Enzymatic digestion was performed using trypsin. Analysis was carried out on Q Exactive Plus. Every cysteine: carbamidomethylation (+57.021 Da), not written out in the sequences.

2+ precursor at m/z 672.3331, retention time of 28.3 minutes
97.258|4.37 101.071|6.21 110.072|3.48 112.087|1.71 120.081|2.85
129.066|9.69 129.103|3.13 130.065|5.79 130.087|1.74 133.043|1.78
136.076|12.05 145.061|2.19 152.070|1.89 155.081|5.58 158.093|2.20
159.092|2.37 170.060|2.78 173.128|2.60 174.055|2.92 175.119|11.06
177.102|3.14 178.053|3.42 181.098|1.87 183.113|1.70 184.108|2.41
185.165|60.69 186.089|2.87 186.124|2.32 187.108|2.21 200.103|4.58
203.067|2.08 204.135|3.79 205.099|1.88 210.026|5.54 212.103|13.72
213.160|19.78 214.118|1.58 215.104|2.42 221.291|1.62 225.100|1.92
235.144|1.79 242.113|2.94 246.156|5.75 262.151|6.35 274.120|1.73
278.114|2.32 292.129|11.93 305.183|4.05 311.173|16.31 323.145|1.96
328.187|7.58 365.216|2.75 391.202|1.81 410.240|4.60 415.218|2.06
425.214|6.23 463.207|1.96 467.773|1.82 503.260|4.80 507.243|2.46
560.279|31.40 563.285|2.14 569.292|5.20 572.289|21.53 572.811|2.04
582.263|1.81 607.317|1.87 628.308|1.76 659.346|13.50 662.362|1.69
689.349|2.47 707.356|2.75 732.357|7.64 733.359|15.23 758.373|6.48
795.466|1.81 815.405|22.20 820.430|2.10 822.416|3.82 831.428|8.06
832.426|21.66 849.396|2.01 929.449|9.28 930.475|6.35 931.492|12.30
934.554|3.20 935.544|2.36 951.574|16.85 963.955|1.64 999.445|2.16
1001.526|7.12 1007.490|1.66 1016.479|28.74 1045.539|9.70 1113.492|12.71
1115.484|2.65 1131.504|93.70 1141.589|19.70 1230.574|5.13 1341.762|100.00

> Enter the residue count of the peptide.
The peptide has 12 residues.

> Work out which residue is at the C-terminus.
R (arginine).

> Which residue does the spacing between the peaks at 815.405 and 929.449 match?
The gap amounts to 114.044; the matching residue is asparagine (N) at residue mass 114.043.

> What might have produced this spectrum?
{"LVDSNGSVFYSR": "99%"}

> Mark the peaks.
{"1131.50": "y10", "185.17": "a2", "1016.48": "y9", "815.41": "y7", "213.16": "b2", "1113.49": "y10-H2O", "136.08": "imm. Y", "175.12": "y1", "929.45": "y8", "328.19": "b3", "262.15": "y2", "425.21": "y3", "1230.57": "y11", "120.08": "imm. F", "215.10": "int VD", "187.11": "int SV", "158.09": "y1-NH3", "145.06": "int GS", "999.45": "y9-NH3", "203.07": "int DS", "415.22": "b4", "112.09": "imm. R-NH3"}